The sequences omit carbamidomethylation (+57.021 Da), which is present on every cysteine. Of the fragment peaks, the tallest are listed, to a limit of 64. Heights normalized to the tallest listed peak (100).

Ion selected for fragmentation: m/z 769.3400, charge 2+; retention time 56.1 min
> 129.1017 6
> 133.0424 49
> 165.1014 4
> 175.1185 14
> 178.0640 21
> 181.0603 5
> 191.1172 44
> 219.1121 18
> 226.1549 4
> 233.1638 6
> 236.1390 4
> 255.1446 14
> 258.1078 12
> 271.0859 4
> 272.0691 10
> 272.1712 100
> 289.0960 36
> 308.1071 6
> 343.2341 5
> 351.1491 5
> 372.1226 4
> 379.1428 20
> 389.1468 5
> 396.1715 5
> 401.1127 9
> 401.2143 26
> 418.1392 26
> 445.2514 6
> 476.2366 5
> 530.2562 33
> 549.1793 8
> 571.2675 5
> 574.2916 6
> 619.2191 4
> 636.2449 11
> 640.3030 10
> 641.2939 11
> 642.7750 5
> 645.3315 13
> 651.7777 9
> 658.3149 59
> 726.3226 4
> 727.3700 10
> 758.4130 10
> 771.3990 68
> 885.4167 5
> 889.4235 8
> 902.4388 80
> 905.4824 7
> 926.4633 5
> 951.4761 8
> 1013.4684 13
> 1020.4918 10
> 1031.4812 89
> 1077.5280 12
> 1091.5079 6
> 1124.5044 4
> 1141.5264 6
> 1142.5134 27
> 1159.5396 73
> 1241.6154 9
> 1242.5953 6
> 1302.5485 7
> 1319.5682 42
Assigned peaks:
* 175.12 = y1
* 272.17 = y2
* 401.21 = y3
* 530.26 = y4
* 658.31 = y5
* 771.40 = y6
* 902.44 = y7
* 1031.48 = y8
* 1159.54 = y9
* 1319.57 = y10
* 219.11 = b2
* 379.14 = b3
* 636.24 = b5
* 255.14 = y2-NH3
* 640.30 = y5-H2O
* 641.29 = y5-NH3
* 885.42 = y7-NH3
* 1013.47 = y8-H2O
* 1141.53 = y9-H2O
* 1142.51 = y9-NH3
* 571.27 = y9-H2O++
* 1302.55 = y10-NH3
* 651.78 = y10-NH3++
* 619.22 = b5-NH3
* 191.12 = a2
* 351.15 = a3
* 258.11 = internal QE
* 289.10 = internal CQ
* 308.11 = internal FC
* 389.15 = internal QEM
* 418.14 = internal CQE
* 549.18 = internal CQEM
* 133.04 = C(cam) immonium
Top hit: AFCQEMLQEEPR (confidence 99%)
Calculated mass: 1536.6701 Da | Bonds covered: 10 of 11 | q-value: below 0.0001 | Protein: Retinol dehydrogenase 14 (RDH14, Q9HBH5) | Protein positions: 124-135

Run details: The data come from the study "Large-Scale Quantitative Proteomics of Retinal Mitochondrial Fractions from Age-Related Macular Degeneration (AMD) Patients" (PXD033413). Sample origin: Homo sapiens. Conditions of this sample: material: retinal pigment epithelium, organelle-enriched fraction; clinical group: early AMD (Minnesota Grading System stage 2). Proteins were subjected to digestion with trypsin. Data acquired on Orbitrap Fusion Lumos.